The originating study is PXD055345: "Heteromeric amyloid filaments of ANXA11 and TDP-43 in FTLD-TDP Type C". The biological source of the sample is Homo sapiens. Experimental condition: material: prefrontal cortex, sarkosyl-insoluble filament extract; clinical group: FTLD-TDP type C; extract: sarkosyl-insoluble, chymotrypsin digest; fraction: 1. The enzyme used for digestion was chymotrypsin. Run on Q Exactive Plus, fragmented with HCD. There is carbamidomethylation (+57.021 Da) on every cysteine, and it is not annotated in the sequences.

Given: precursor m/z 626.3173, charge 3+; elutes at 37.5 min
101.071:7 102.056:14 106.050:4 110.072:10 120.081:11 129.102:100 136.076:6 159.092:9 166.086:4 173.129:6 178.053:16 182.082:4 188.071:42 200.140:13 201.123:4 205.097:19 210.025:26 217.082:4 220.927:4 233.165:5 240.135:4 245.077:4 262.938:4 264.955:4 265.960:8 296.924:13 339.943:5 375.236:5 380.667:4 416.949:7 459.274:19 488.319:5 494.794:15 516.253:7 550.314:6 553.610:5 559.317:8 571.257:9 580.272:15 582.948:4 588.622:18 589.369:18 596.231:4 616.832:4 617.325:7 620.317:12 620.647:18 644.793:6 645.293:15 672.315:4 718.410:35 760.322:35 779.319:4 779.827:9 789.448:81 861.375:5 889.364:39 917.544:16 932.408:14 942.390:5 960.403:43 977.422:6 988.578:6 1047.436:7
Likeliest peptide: RSSANEDEAKAETIRSL - near certain, 99%
Modifications: none; Calculated mass: 1875.9286 Da; Precursor mass error: +0.8 ppm; Matched intensity: 55%; Bonds covered: 10 of 16; Residues the ladder does not order: R1-N5, R15-L17
Marked peaks:
101.071 7 ?
102.056 14 Imm-E
106.050 4 ?
110.072 10 ?
120.081 11 ?
129.102 100 ?
136.076 6 ?
159.092 9 ?
166.086 4 ?
173.129 6 ?
178.053 16 ?
182.082 4 ?
188.071 42 ?
200.140 13 internal AK
201.123 4 y2-H2O
205.097 19 ?
210.025 26 ?
217.082 4 internal ED-CO
220.927 4 ?
233.165 5 ?
240.135 4 ?
245.077 4 internal ED
262.938 4 ?
264.955 4 ?
265.960 8 ?
296.924 13 ?
339.943 5 ?
375.236 5 y3
380.667 4 b7(2+)
416.949 7 ?
459.274 19 y8(2+)
488.319 5 y4
494.794 15 y9(2+)
516.253 7 b5
550.314 6 y10-H2O(2+)
553.610 5 ?
559.317 8 y10(2+)
571.257 9 ?
580.272 15 b11(2+)
582.948 4 ?
588.622 18 ?
589.369 18 y5
596.231 4 ?
616.832 4 y11(2+)
617.325 7 ?
620.317 12 precursor-H2O(3+)
620.647 18 precursor-NH3(3+)
644.793 6 b12(2+)
645.293 15 b6
672.315 4 ?
718.410 35 y6
760.322 35 b7
779.319 4 ?
779.827 9 ?
789.448 81 y7
861.375 5 a8
889.364 39 b8
917.544 16 y8
932.408 14 a9
942.390 5 b9-H2O
960.403 43 b9
977.422 6 ?
988.578 6 y9
1047.436 7 ?